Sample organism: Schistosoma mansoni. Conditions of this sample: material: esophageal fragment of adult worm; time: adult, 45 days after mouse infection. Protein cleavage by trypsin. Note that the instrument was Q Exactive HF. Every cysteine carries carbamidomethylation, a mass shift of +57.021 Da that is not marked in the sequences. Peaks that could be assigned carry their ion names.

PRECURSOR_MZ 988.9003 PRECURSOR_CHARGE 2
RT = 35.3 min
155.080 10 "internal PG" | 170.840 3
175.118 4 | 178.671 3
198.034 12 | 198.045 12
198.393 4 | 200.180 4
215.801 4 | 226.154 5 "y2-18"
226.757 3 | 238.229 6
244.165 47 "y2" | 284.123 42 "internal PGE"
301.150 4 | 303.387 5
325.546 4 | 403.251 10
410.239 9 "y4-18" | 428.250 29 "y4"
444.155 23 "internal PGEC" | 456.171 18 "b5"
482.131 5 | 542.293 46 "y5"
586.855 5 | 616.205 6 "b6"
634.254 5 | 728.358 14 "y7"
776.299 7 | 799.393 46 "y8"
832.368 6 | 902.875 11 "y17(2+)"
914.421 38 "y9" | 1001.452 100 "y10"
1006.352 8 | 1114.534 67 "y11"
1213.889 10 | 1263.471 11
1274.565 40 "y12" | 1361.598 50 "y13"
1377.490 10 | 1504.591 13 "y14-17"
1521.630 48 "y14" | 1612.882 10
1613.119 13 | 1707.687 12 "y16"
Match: GDPGECSCLSDAADNPSPK (confidence 99%)
Modifications: only the fixed ones | Theoretical neutral mass: 1975.7888 Da | Precursor mass error: -1.4 ppm | Matched intensity: 80% | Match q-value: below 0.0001 | Stretches of unproven order: G1-D2, G4-E5, A13-D14, P16-S17, P18-K19